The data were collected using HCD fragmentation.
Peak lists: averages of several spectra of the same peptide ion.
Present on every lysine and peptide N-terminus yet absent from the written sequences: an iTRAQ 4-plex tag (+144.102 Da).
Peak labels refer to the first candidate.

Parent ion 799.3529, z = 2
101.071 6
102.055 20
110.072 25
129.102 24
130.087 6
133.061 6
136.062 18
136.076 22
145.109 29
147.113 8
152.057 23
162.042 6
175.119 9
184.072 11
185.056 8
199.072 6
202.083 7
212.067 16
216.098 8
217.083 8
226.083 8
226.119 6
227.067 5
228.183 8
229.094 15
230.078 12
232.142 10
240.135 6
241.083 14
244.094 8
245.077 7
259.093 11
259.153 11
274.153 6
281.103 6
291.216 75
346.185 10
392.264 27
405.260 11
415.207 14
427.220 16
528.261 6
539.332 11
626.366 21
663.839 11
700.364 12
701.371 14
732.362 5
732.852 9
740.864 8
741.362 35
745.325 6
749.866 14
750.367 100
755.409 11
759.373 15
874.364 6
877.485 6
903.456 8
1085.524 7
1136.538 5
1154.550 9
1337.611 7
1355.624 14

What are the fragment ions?
291.216 = y1; 392.264 = y2; 539.332 = y3; 626.366 = y4; 755.409 = y5; 1085.524 = y8; 232.142 = b1; 346.185 = b2; 1154.550 = y9-H3PO4; 415.207 = b3-H3PO4; 745.325 = b6-H3PO4; 874.364 = b7-H3PO4; 750.367 = p-H3PO4++; 102.055 = E immonium; 145.109 = tag ion

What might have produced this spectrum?
SNS(ph)SNEESFTK (prob. 95%)

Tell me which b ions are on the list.
b1 and b2.

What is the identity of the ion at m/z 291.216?
m/z 291.216, ion y1, the last residue (K), charge 1+.

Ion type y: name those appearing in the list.
y1, y2, y3, y4, y5 and y8.